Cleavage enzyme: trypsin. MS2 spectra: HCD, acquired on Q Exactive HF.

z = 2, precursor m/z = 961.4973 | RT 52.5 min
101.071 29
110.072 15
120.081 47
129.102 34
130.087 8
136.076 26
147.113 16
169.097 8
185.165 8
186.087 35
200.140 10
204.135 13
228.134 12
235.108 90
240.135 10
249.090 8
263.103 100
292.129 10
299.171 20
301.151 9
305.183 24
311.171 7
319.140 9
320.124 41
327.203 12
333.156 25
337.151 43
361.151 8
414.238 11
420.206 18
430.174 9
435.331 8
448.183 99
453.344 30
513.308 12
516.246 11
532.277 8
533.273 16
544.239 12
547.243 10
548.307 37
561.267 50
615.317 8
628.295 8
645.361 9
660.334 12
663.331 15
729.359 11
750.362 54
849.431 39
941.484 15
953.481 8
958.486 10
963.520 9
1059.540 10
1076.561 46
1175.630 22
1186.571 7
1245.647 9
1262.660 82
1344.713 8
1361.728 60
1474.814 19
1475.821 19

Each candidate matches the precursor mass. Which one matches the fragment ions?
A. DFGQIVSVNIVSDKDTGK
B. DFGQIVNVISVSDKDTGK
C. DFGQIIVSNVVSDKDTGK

A

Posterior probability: 0.99
Assigned peaks: b2 263.10, b4 448.18, a2 235.11, y12 1262.66, y13 1361.73, y7 750.36, b5 561.27, Imm-F 120.08, y10 1076.56, b3 320.12, y8 849.43, y5 548.31, internal GQ 186.09, y1-H2O 129.10, Imm-Q 101.07, internal FGQ 333.16, y3 305.18, y11 1175.63, internal GQI 299.17, y14 M+1 1475.82, y14 1474.81, y4 420.21, y1 147.11, a5 533.27, y6 663.33, y2 204.14, b6 660.33, b5-NH3 544.24, internal VNI 327.20, internal NI 228.13, b7-H2O 729.36, y10-NH3 1059.54, internal NI-CO 200.14, a3 292.13, internal SVN 301.15, b4-H2O 430.17, y13-NH3 1344.71, y1-NH3 130.09